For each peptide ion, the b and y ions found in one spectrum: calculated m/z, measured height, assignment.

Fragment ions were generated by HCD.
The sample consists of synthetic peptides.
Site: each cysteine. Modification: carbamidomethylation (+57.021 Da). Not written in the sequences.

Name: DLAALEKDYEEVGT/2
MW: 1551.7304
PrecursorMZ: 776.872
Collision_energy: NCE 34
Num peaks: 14
120.066 173 y1
177.087 196 y2
229.118 925 b2
276.155 43 y3
300.155 999 b3
371.193 656 b4
405.198 23 y4
484.277 210 b5
613.319 151 b6
856.441 214 b8
940.426 31 y8
1019.504 111 b9
1148.547 196 b10
1277.590 142 b11

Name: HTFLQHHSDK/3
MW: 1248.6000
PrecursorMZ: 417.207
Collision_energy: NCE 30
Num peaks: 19
147.113 759 y1
239.114 861 b2
243.619 322 y4++
262.140 240 y2
312.148 241 y5++
349.172 694 y3
386.182 413 b3
432.720 256 y7++
451.225 62 b7++
486.231 999 y4
499.266 434 b4
506.254 393 y8++
552.255 342 b9++
556.778 585 y9++
623.290 672 y5
627.325 491 b5
751.348 117 y6
764.384 237 b6
864.432 357 y7

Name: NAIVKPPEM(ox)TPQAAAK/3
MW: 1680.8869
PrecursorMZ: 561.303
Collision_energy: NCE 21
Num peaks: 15
147.113 11 y1
186.087 387 b2
293.171 11 y6++
299.171 348 b3
398.240 30 b4
417.213 13 y8++
578.787 318 y11++
585.336 45 y6
642.834 222 y12++
686.383 19 y7
692.369 999 y13++
748.911 866 y14++
784.429 43 y15++
833.419 8 y8
1156.567 39 y11

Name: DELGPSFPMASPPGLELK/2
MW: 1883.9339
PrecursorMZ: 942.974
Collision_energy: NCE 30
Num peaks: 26
147.113 30 y1
245.077 187 b2
260.197 43 y2
358.161 55 b3
389.239 35 y3
415.182 61 b4
456.263 8 y9++
502.324 6 y4
512.235 9 b5
559.345 34 y5
570.310 88 y11++
599.267 33 b6
643.844 42 y12++
656.398 108 y6
735.887 55 y14++
746.336 54 b7
753.451 836 y7
764.397 32 y15++
840.483 219 y8
911.520 124 y9
1042.560 74 y10
1139.613 999 y11
1286.681 66 y12
1373.713 20 y13
1470.766 46 y14
1527.788 22 y15

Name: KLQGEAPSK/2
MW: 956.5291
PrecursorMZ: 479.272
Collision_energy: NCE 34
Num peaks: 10
147.113 798 y1
234.145 286 y2
242.186 321 b2
331.198 999 y3
402.235 243 y4
588.299 667 y6
627.346 383 b6
716.357 609 y7
811.431 230 b8
829.441 695 y8

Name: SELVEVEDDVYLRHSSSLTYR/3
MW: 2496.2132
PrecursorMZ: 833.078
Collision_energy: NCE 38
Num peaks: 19
175.119 295 y1
217.082 999 b2
330.166 428 b3
338.182 67 y2
429.234 49 b4
439.230 38 y3
553.789 33 y9++
610.331 38 y10++
691.862 31 y11++
726.378 39 y6
741.397 444 y12++
798.910 280 y13++
813.410 110 y7
856.424 93 y14++
920.945 175 y15++
950.469 199 y8
970.479 290 y16++
1035.000 279 y17++
1084.535 127 y18++

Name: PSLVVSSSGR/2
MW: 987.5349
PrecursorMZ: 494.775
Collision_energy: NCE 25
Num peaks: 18
175.119 13 y1
185.092 322 b2
232.140 12 y2
298.176 457 b3
319.172 39 y3
346.190 9 y7++
397.245 482 b4
402.732 19 y8++
406.204 135 y4
446.248 10 y9++
493.237 701 y5
496.313 183 b5
583.345 35 b6
592.305 999 y6
670.377 10 b7
691.373 519 y7
804.457 339 y8
891.489 266 y9

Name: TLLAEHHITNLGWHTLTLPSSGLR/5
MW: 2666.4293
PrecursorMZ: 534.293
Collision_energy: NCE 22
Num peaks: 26
175.119 24 y1
215.139 232 b2
216.632 43 y4++
288.203 18 y2
308.674 999 y6++
328.223 34 b3
345.224 145 y3
401.714 20 b7++
415.231 13 b11+++
432.257 264 y4
458.256 23 b8++
519.289 367 y5
541.951 37 b14+++
565.801 15 b10++
575.634 91 b15+++
613.328 116 b16+++
616.341 300 y6
622.343 26 b11++
647.011 714 b17+++
650.854 16 b12++
684.706 172 b18+++
746.067 15 b20+++
862.947 53 b15++
919.489 50 b16++
970.013 77 b17++
1026.555 19 b18++

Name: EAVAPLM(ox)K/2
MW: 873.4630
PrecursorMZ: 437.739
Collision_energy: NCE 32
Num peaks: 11
147.113 221 y1
201.087 258 b2
252.646 237 y4++
288.165 42 y5++
294.148 283 y2
300.155 48 b3
407.232 96 y3
504.285 999 y4
575.322 485 y5
674.391 97 y6
745.428 46 y7